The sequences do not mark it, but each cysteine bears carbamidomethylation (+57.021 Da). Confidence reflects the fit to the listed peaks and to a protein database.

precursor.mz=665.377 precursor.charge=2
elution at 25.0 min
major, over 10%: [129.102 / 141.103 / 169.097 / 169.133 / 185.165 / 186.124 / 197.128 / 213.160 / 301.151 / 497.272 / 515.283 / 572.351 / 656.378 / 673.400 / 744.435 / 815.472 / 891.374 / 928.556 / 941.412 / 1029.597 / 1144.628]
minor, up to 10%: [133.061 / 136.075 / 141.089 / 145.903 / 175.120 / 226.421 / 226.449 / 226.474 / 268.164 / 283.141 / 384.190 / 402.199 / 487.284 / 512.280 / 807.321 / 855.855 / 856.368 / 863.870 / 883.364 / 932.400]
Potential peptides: {"GKDTIAATGNILR": "secure"}
Modified residues: none; Theoretical neutral mass: 1328.7412 Da; Explained intensity: 59%; Neutral mass: 1328.739 Da; Residues whose order the peaks leave open: G1-K2, G9-L12
Matched peaks: 175.120 y1 +R | 572.351 y5 | 673.400 y6 +T | 744.435 y7 +A | 815.472 y8 +A | 928.556 y9 +I | 1029.597 y10 +T | 1144.628 y11 +D | 186.124 b2 +GK | 301.151 b3 +D | 402.199 b4 +T | 515.283 b5 +I | 169.097 b2-NH3 | 283.141 b3-H2O | 384.190 b4-H2O | 497.272 b5-H2O | 487.284 a5 | 656.378 precursor-H2O++

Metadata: Experimental condition: organism: Mycobacterium smegmatis; material: cell lysate immunoprecipitate; treatment: anti-FLAG pull-down; time: 12 h growth. Digestion protease: trypsin. Data were collected with HCD fragmentation on orbitrap.